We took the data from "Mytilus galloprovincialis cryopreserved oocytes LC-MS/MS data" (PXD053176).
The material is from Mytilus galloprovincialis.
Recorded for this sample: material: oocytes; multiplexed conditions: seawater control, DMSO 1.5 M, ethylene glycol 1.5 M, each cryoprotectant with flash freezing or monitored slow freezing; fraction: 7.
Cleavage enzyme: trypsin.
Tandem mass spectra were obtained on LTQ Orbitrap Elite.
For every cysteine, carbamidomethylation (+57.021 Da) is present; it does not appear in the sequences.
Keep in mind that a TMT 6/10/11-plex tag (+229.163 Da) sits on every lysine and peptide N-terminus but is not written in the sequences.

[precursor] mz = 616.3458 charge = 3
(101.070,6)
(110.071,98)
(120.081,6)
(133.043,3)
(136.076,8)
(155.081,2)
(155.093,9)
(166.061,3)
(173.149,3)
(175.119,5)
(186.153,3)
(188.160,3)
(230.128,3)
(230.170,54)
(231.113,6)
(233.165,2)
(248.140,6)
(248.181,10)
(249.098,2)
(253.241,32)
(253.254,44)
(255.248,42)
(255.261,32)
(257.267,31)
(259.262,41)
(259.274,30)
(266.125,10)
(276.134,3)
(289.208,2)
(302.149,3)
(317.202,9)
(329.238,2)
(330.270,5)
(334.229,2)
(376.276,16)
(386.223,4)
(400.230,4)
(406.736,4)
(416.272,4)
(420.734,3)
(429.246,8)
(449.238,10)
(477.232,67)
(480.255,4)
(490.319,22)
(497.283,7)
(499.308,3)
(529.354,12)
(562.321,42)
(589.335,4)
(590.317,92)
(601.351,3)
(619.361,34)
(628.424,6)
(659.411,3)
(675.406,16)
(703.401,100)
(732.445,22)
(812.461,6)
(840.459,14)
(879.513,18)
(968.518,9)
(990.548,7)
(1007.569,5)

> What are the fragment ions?
y1 (376.276); y2 (490.319); y3 (619.361); y4 (732.445); y5 (879.513); y6 (1007.569); b1 (317.202); b2 (477.232); b3 (590.317); b4 (703.401); b5 (840.459); b5^2+ (420.734); b6 (968.518); y3-H2O (601.351); y6-NH3 (990.548); a1 (289.208); a2 (449.238); a3 (562.321); a4 (675.406); a5 (812.461); int. QF-CO (248.140); int. HQ (266.125); int. QF (276.134); imm. Q (101.070); imm. H (110.071); imm. F (120.081); imm. C(cam) (133.043); intact tag (230.170)

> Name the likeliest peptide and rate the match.
SCILHQFIENK
Probability: 99%